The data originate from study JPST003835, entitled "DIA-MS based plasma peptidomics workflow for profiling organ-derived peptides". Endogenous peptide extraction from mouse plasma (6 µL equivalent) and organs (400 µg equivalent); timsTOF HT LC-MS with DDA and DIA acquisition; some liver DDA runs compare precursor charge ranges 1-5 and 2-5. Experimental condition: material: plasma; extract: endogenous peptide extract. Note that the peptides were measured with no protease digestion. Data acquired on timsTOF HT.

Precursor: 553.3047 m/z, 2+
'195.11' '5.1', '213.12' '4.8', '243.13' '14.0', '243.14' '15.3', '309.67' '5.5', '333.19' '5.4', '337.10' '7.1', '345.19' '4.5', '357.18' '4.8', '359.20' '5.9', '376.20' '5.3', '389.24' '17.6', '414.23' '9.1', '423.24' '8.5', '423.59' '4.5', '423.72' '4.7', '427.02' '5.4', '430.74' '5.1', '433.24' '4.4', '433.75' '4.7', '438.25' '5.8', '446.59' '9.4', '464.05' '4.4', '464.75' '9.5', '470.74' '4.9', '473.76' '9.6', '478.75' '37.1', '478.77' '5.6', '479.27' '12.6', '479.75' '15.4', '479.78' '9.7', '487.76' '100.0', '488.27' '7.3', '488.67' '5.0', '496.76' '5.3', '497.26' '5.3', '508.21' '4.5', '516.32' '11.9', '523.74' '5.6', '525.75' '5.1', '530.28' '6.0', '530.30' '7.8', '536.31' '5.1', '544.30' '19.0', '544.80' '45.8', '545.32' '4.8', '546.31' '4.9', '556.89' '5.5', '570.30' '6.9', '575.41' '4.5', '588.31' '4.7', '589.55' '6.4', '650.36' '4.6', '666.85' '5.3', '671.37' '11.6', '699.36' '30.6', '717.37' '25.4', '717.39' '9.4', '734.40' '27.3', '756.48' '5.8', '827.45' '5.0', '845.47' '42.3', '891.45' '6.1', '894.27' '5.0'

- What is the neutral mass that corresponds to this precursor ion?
  It is 1104.595 Da, since (m/z − 1.00728) × 2 gives that value.

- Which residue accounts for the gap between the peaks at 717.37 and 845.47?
  gap=128.10; residue=lysine (K); residue mass=128.09

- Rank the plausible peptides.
  EGIRNFKEL
Match confidence: high, 99%

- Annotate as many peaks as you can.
  y3 = 389.24; y4 = 536.31; y5 = 650.36; b5 = 570.30; b6 = 717.37; b7 = 845.47; b7^2+ = 423.24; b8^2+ = 487.76; y2-H2O = 243.13; y8-H2O^2+ = 479.78; b4-H2O = 438.25; b6-H2O = 699.36; b7-H2O = 827.45; b7-H2O^2+ = 414.23; b8-H2O^2+ = 478.75; p-H2O^2+ = 544.30; p-NH3^2+ = 544.80; internal-RNFK = 546.31

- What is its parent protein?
  FYN-binding protein 2 (Fyb2, A2A995), residues 4 to 12.

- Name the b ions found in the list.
  b5, b6, b7 and b8.

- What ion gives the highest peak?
  The signal at m/z 487.76 corresponds to b8^2+, namely the first 8 residues (EGIRNFKE), charge 2+.